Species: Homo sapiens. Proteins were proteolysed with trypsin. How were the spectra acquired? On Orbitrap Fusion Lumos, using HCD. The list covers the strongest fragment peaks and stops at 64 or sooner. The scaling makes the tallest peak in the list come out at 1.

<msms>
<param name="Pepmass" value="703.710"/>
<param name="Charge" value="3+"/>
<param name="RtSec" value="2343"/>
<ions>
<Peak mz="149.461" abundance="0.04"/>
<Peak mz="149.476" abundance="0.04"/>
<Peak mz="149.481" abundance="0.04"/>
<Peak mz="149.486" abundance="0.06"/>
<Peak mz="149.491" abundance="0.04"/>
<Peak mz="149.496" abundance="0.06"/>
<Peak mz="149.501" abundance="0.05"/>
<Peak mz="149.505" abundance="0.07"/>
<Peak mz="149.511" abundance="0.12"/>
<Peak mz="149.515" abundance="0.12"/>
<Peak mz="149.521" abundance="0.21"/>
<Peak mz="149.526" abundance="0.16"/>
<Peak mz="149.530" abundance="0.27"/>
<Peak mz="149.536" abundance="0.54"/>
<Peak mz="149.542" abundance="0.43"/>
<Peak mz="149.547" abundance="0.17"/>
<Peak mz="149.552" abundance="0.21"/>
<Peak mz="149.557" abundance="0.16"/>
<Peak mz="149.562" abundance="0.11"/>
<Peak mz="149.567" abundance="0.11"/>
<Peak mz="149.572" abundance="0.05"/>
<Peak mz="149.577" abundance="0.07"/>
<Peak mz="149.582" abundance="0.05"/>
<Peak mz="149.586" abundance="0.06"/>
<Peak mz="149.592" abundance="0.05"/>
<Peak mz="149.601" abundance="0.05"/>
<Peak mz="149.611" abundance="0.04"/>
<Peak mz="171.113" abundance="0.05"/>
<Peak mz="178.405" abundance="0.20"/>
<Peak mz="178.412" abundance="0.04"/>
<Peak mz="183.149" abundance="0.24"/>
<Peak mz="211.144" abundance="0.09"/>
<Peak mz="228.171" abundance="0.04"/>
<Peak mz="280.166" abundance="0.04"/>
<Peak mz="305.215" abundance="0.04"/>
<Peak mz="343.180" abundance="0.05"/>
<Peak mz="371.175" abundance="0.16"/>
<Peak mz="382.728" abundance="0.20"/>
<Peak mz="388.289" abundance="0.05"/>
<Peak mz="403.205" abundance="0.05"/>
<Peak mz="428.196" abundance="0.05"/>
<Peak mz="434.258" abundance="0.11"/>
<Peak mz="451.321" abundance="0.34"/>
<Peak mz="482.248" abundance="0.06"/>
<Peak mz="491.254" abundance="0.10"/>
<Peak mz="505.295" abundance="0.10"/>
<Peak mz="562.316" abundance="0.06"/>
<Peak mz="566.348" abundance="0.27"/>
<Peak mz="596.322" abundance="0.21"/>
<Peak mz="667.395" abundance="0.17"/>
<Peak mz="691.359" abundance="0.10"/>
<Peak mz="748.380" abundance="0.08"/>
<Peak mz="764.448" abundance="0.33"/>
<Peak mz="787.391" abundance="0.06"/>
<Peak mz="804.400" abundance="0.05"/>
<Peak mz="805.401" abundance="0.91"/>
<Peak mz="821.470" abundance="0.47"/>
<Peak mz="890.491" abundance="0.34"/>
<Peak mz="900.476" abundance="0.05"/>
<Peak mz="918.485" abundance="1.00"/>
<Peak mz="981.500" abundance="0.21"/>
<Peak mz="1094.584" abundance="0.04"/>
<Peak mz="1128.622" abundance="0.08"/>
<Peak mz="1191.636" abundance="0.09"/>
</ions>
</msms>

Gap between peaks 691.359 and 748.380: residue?
The difference is 57.021, which corresponds to glycine (G), residue mass 57.021.

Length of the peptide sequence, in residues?
The peptide is 15 residues long.

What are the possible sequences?
[+304.2071]-EAGEGGLPLC[+57.0215]GPTDK[+304.2071] [99%]

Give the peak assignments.
451.321,y1
566.348,y2
667.395,y3
764.448,y4
382.728,y4^2
821.470,y5
981.500,y6
491.254,y6^2
1094.584,y7
1191.636,y8
596.322,y8^2
434.258,b1
505.295,b2
562.316,b3
691.359,b4
748.380,b5
805.401,b6
918.485,b7
1128.622,b9
482.248,y6-H2O^2
787.391,b6-H2O
900.476,b7-H2O
890.491,a7
171.113,GL internal
183.149,LP-CO internal
211.144,LP internal
371.175,PLC[+57.0215] internal
428.196,PLC[+57.0215]G internal
305.215,intact tag

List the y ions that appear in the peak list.
y1, y2, y3, y4, y5, y6, y7 and y8.

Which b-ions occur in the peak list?
b1, b2, b3, b4, b5, b6, b7 and b9.